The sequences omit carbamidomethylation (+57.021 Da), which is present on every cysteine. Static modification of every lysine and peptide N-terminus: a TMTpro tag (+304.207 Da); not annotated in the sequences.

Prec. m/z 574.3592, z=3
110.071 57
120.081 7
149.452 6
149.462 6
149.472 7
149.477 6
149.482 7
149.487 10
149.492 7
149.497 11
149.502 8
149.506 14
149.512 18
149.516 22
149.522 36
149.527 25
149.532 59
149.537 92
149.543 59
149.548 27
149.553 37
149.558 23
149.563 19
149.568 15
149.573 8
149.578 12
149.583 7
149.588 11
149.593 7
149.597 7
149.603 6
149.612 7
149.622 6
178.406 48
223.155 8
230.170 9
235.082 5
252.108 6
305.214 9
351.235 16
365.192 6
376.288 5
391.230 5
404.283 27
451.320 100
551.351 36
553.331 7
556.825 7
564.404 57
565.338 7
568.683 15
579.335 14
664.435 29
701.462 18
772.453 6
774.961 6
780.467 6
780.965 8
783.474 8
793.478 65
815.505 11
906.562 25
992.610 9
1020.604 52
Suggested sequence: VFIELNHIK
Est. probability: 0.99
Other contenders: none
PTMs: only the fixed ones | Elemental formula: C69[13C]14H135N15[15N]4O19 | Intensity explained: 44% | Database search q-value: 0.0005 | Species: Homo sapiens | Cleavage: one end was not made by the enzyme | Order not shown by the fragments: none
Fragment annotation: 451.320 = y1 | 564.404 = y2 | 701.462 = y3 | 351.235 = y3^2 | 815.505 = y4 | 404.283 = b1 | 551.351 = b2 | 664.435 = b3 | 793.478 = b4 | 906.562 = b5 | 1020.604 = b6 | 579.335 = b7^2 | 376.288 = a1 | 992.610 = a6 | 568.683 = precursor-NH3^3 | 252.108 = internal NH | 365.192 = internal LNH | 110.071 = imm H | 120.081 = imm F | 305.214 = tag ion

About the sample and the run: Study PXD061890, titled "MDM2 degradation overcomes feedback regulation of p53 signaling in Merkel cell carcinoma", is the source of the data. The specimen is from Homo sapiens. Proteins were proteolysed with trypsin. The fragmentation method was HCD, and the measurements were made on Orbitrap Fusion Lumos.